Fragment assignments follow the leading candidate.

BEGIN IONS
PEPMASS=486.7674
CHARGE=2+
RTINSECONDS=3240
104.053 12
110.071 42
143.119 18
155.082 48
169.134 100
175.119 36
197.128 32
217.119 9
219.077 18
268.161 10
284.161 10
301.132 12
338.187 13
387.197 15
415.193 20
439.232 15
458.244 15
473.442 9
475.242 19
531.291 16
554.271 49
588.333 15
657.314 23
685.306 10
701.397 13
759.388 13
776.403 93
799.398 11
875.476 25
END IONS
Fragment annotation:
ion	m/z
y1	175.119
y2	338.187
y3	475.242
y4	588.333
y6	776.403
y7	875.476
b2	197.128
b3	284.161
y6-NH3	759.388
a2	169.134
int(HY)	301.132
int(STIH)	439.232
imm. H	110.071
Assignment: PVSTIHYR (prob. 99%)
Formula: C44H69N13O12 | Mass error: +1.4 ppm | Share of listed intensity explained: 59% | Bond coverage: 7 of 7 | Protein: Lrp/AsnC family transcriptional regulator (FQA18_02725, A0A558GEG8) | Residues: 30-37 | Measured neutral mass: 971.520 Da | Specificity: one end was not made by the enzyme | Order not shown by the fragments: none

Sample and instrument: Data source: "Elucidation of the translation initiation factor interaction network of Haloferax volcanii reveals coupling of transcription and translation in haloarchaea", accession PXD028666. Organism: Haloferax volcanii. Conditions of this sample: material: cytoplasmic extract, nickel affinity eluate; extract: His6-tag co-affinity isolation, tryptic digest. Digested with trypsin. Acquisition details: instrument LTQ Orbitrap Velos, fragmentation HCD.